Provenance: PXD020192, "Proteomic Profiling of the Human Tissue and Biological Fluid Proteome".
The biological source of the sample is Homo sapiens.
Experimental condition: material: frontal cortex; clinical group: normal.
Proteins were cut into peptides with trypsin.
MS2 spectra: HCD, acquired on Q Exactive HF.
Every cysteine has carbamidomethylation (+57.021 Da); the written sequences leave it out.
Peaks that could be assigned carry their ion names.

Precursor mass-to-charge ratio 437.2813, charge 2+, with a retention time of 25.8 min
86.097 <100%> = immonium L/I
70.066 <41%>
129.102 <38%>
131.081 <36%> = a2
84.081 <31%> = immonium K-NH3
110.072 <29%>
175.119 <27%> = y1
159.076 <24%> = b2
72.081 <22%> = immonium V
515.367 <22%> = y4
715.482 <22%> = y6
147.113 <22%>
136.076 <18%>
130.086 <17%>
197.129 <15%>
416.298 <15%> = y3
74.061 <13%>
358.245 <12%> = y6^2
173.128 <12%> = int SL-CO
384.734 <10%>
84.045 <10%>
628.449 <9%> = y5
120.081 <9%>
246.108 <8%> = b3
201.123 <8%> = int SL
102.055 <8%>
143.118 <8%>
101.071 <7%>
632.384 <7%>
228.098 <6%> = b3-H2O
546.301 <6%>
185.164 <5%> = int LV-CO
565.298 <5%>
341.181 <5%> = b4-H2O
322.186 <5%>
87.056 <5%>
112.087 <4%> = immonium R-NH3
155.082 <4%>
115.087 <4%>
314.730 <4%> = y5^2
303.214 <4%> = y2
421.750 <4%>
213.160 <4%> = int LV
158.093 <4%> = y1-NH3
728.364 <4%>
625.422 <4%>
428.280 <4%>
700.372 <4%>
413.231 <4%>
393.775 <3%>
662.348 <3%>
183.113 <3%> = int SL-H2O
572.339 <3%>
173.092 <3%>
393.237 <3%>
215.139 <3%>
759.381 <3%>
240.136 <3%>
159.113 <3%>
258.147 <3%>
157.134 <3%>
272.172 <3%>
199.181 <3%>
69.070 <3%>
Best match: SASLVLKR
Assignment confidence: firm, 99%
Other candidates: none
Formula: C38H72N12O11
Precursor error: +4.2 ppm
Intensity explained: 53%
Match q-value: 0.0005
Protein's organism: Homo sapiens
Observed mass: 872.548 Da
Cleavage: one end was not made by the enzyme